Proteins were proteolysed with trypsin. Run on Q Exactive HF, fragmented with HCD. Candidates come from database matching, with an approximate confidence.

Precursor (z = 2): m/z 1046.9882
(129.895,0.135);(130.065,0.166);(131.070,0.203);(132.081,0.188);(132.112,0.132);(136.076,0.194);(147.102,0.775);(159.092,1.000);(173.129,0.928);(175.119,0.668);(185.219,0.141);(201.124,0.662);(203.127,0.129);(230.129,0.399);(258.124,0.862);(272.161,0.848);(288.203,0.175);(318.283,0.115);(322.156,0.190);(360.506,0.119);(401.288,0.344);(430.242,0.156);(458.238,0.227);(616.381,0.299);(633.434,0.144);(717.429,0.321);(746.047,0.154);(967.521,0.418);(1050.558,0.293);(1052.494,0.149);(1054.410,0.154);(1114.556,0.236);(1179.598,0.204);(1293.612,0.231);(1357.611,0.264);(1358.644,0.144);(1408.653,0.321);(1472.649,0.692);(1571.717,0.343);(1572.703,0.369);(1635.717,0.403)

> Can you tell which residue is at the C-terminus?
R (arginine).

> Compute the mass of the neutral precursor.
2091.962 Da. Working: subtract the proton mass 1.00728 from the m/z, then multiply by 2.

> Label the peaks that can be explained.
mz,ion
175.119,y_1 +R
288.203,y_2 +I
401.288,y_3 +L
616.381,y_5 +SQ
717.429,y_6 +T
967.521,y_8 +SY
1114.556,y_9 +M[Oxidation]
1472.649,y_12 +DNE
1635.717,y_13 +Y
201.124,b_2 +TV
272.161,b_3 +A
458.238,b_4 +W
1050.558,y_9-CH4SO
1179.598,y_10-CH4SO
173.129,a_2
430.242,a_4
230.129,int AW-CO
258.124,int AW
136.076,Imm-Y
159.092,Imm-W

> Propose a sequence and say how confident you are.
TVAWYDNEM[Oxidation]SYTSQLIR
Confidence: very strong, 99%

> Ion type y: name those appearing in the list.
y1, y2, y3, y5, y6, y8, y9, y12 and y13.

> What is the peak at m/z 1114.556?
Peak m/z 1114.556 -> y_9: the last 9 residues (MSYTSQLIR), charge 1+.